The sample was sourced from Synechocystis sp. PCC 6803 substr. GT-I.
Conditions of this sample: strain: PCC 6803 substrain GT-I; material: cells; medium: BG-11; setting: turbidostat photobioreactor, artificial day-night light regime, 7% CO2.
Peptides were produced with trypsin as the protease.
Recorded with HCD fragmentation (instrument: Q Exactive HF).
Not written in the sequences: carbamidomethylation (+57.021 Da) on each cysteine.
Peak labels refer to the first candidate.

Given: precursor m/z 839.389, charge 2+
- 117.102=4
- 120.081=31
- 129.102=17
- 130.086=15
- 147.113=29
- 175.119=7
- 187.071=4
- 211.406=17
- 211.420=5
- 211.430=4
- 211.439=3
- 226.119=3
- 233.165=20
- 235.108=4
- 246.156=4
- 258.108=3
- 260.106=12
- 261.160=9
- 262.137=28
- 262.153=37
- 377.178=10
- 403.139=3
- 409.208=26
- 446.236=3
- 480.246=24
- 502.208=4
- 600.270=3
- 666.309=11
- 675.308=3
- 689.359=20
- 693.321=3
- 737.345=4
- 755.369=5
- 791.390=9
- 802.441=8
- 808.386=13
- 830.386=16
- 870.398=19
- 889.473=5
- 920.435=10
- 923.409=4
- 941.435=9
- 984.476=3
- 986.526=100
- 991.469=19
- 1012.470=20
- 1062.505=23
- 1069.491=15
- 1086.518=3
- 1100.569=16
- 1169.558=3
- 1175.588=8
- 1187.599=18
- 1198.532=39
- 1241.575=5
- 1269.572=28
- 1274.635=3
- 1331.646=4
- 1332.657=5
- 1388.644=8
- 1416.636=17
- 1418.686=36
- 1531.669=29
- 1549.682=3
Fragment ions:
147.11  y1 +K
262.14  y2 +D
409.21  y3 +F
480.25  y4 +A
666.31  y6 +GE
737.35  y7 +A
808.39  y8 +A
923.41  y9 +D
755.37  b7
870.40  b8 +D
941.44  b9 +A
1012.47  b10 +A
1069.49  b11 +G
1198.53  b12 +E
1269.57  b13 +A
1416.64  b14 +F
1531.67  b15 +D
129.10  y1-H2O
130.09  y1-NH3
984.48  a10
1241.58  a13
1388.64  a14
830.39  precursor-H2O²⁺
187.07  internal DA
258.11  internal DAA
120.08  immonium F
Candidate: [-17.0265]-QLGTTRDDAAGEAFDK
Chance of being right: 0.99
Modifications: cyclisation to pyroglutamate on the N-terminus
Elemental formula: C70H108N20O28
Calculated monoisotopic mass: 1676.7642 Da
Share of listed intensity explained: 48%
Backbone bonds with an ion: 9 of 15
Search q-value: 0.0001
Source protein: tRNA N6-adenosine threonylcarbamoyltransferase (tsaD, P74034)
Residues: 153-168
Residues the ladder does not order: Q1-D7
Probable co-eluting peptide: LFSGSSNPSLSQEVAR (2+, m/z 839.92): y1 175.12, y2 246.16, b2 261.16, y6 689.36, b7 693.32, y7 802.44, y8 889.47, y9 986.53, y10 1100.57, y11 1187.60, y12 1274.64, y14 1418.69